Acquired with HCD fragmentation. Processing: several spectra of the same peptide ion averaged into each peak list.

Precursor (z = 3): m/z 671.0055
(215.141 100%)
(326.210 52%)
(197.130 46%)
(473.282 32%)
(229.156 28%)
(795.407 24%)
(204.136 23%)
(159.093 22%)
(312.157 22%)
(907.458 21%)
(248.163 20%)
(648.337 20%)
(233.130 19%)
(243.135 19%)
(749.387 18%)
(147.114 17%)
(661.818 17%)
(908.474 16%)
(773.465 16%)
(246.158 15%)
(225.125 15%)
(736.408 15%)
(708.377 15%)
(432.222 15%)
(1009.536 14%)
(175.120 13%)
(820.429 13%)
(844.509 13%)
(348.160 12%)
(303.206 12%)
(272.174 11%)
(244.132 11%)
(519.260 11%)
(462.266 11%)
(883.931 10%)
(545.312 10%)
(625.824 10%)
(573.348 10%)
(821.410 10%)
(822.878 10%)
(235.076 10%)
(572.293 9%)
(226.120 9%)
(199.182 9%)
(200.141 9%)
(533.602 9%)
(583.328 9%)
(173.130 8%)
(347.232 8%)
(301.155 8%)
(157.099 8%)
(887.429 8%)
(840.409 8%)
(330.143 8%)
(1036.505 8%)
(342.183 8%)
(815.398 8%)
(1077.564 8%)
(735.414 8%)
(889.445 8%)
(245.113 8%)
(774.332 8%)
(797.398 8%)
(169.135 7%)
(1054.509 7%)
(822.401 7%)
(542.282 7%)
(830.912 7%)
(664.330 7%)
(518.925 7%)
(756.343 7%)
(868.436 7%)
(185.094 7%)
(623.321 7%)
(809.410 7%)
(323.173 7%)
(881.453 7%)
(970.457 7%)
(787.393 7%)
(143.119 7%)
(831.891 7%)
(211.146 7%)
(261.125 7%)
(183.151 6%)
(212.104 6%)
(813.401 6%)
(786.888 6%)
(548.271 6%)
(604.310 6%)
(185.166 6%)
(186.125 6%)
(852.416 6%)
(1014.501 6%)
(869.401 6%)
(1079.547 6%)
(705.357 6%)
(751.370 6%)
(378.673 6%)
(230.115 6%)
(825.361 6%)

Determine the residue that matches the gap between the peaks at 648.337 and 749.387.
Observed difference: 101.050. Matching residue: threonine (T). Residue mass: 101.048.

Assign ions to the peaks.
147.11 [y1 +K], 248.16 [y2 +T], 347.23 [y3 +V], 648.34 [y5 +WD], 749.39 [y6 +T], 820.43 [y7 +A], 907.46 [y8 +S], 1077.56 [y10 +GL], 243.14 [b2 +EI], 889.45 [y8-H2O], 225.13 [b2-H2O], 312.16 [b3-H2O], 215.14 [a2], 159.09 [Imm-W], 908.47 [y8 M+1]

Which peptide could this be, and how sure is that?
1) EISPY(+44.99)SIVGLSATWDVTK - confident

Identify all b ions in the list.
b2.